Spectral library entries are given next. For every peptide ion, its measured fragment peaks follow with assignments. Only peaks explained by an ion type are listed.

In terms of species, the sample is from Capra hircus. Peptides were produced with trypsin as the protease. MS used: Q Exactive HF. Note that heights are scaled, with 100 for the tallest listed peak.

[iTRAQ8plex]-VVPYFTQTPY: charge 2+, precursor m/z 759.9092
x 101.071; rel 9; label Imm-Q
x 136.076; rel 4; label Imm-Y
x 171.114; rel 6; label int TP-CO
x 182.082; rel 5; label y1
x 199.108; rel 5; label int TP
x 212.104; rel 6; label int TQ-H2O
x 230.113; rel 9; label int TQ
x 231.114; rel 4; label int FT-H2O
x 249.123; rel 3; label int FT
x 261.124; rel 16; label y2-H2O
x 279.134; rel 96; label y2
x 331.162; rel 3; label int TQT
x 376.282; rel 11; label a1
x 380.184; rel 6; label y3
x 404.277; rel 100; label b1
x 408.191; rel 7; label int PYF
x 475.351; rel 11; label a2
x 503.346; rel 92; label b2
x 509.240; rel 4; label int PYFT
x 600.397; rel 3; label b3
x 735.468; rel 7; label a4
x 763.462; rel 21; label b4
x 882.534; rel 5; label a5
x 910.531; rel 7; label b5
x 993.567; rel 3; label b6-H2O
Reliability: 99%